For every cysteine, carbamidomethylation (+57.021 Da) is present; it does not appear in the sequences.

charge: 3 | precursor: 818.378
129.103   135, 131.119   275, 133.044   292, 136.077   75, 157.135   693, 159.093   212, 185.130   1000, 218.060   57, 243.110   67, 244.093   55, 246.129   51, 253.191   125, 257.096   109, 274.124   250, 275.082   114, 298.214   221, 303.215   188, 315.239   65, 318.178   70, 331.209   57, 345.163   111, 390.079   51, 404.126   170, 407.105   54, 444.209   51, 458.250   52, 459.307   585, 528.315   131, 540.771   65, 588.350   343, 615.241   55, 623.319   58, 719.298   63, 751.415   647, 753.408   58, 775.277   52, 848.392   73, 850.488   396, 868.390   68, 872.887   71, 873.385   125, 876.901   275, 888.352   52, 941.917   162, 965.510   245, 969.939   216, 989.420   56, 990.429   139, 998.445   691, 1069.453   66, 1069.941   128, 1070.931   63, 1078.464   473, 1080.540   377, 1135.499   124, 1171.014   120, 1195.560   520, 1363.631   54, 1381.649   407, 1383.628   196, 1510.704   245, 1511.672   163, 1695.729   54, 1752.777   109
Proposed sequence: LALCGGEGGQEWDDDVYEGVRK 99%
Molecular formula: C104H157N29O38S; Explained intensity: 79%; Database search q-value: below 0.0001; Neutral mass: 2452.112 Da
Assigned peaks:
y1-H2O	129.10
imm. C(cam)	133.04
imm. Y	136.08
a2	157.14
imm. W	159.09
b2	185.13
CG internal	218.06
GGQ internal	243.11
GGE internal	244.09
LC-CO internal	246.13
LC internal	274.12
CGG internal	275.08
b3	298.21
y2	303.22
ALC internal	345.16
CGGE internal	404.13
b4	458.25
y4	459.31
y9 2+	540.77
y5	588.35
y6	751.42
y14 2+	848.39
y7	850.49
y15-NH3 2+	868.39
y15 2+	876.90
y8	965.51
y17 2+	969.94
y18 2+	998.45
y19-H2O 2+	1069.45
y19-NH3 2+	1069.94
y19 2+	1078.46
y9	1080.54
y10	1195.56
y11-H2O	1363.63
y11	1381.65
y12	1510.70
y15	1752.78

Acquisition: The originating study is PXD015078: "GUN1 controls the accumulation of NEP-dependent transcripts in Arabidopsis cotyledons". Sample from Arabidopsis thaliana. Sample details: strain: Col-0; genotype: wild type; material: seedlings (cotyledons); treatment: lincomycin; time: 6 days after sowing; extract: soluble protein fraction. The enzyme used for digestion was trypsin. Instrument = Q Exactive.